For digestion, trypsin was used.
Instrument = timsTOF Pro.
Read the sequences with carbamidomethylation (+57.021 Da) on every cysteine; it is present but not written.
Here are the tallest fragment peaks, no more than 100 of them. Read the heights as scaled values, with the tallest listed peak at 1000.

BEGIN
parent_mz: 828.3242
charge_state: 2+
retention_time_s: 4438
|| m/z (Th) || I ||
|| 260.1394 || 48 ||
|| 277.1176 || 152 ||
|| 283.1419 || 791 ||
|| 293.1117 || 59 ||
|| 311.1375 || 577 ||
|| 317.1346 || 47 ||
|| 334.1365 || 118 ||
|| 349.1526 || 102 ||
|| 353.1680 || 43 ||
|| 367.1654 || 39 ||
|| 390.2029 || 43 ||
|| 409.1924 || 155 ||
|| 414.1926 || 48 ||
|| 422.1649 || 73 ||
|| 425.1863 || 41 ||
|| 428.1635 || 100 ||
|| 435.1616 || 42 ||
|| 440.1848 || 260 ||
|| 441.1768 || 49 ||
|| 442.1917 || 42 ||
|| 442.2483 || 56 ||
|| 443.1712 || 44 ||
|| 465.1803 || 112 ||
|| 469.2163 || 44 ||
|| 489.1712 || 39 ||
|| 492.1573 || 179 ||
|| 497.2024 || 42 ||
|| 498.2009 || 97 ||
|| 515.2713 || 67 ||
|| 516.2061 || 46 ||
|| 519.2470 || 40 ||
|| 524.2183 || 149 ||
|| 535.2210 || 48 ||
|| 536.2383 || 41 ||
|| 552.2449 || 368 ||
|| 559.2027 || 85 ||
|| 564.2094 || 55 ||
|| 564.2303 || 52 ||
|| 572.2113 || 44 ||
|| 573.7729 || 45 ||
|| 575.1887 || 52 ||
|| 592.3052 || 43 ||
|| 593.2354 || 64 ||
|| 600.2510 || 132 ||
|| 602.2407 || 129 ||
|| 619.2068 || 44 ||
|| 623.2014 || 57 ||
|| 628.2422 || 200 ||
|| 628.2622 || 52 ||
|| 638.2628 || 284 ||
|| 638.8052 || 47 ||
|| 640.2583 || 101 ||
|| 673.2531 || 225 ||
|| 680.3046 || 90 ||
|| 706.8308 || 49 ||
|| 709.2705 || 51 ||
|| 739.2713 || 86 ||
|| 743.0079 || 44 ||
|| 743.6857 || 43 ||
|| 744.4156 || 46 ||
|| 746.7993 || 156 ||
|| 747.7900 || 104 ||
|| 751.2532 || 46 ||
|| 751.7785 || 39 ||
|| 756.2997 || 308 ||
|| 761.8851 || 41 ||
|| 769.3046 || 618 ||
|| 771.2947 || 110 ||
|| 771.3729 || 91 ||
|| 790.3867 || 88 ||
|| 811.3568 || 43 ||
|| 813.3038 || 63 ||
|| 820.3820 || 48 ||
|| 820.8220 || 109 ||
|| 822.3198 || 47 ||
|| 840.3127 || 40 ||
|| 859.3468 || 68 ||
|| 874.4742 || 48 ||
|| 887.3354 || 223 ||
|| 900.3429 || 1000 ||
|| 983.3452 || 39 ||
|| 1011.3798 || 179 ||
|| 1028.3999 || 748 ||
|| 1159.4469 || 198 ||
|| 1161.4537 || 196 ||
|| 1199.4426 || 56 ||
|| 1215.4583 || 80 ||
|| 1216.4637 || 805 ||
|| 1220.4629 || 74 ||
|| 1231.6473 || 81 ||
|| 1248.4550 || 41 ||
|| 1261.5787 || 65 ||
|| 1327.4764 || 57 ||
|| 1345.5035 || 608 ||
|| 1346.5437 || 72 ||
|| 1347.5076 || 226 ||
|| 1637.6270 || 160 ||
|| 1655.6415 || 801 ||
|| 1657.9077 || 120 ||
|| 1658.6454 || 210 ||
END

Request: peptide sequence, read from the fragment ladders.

Given a precursor m/z of 828.3242 and a charge of 2+, the neutral mass equals 1654.634 Da.

y ladder, starting at 19.018 for water plus a proton, read from the C-terminus:
y? 409.1924: +390.1746 = a gap of unknown composition
y? 524.2183: +115.0259 = D
y? 638.2628: +114.0445 = N
y? 769.3046: +131.0418 = M
y? 900.3429: +131.0383 = M
y? 1028.3999: +128.0570 = Q
y? 1159.4469: +131.0470 = M
y? 1216.4637: +57.0168 = G
y? 1345.5035: +129.0398 = E
Subtracting the last y ion from MH+: 310.14 = a gap that could be F + Y

Reading from the N-terminal end, the b series starts at a proton (1.007):
b2 311.1375: +310.1302 = a gap that could be F + Y
b3 440.1848: +129.0473 = E
b4 497.2024: +57.0176 = G
b5 628.2422: +131.0398 = M
b6 756.2997: +128.0575 = Q
b7 887.3354: +131.0357 = M

Putting the steps together: {310.1302}EGMQMMND{390.1746}. This is not a full sequence.

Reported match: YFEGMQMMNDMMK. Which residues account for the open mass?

The gap of 310.1302 is YF, calculated 310.132.
The gap of 390.1746 is MMK, calculated 390.176.
The whole peptide comes to 1654.632 Da, against 1654.634 measured.

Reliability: high
Matched peaks: 277.1176 [internal-FE], 283.1419 [a2+], 311.1375 [b2+], 334.1365 [internal-FEG], 409.1924 [y3+], 440.1848 [b3+], 465.1803 [internal-FEGM], 492.1573 [internal-MMND], 497.2024 [b4+], 524.2183 [y4+], 600.2510 [a5+], 628.2422 [b5+], 638.2628 [y5+], 673.2531 [y11++], 739.2713 [b6-NH3+], 756.2997 [b6+], 769.3046 [y6+], 859.3468 [a7+], 887.3354 [b7+], 900.3429 [y7+], 1011.3798 [y8-NH3+], 1028.3999 [y8+], 1159.4469 [y9+], 1199.4426 [y10-NH3+], 1216.4637 [y10+], 1345.5035 [y11+], 1655.6415 [parent+]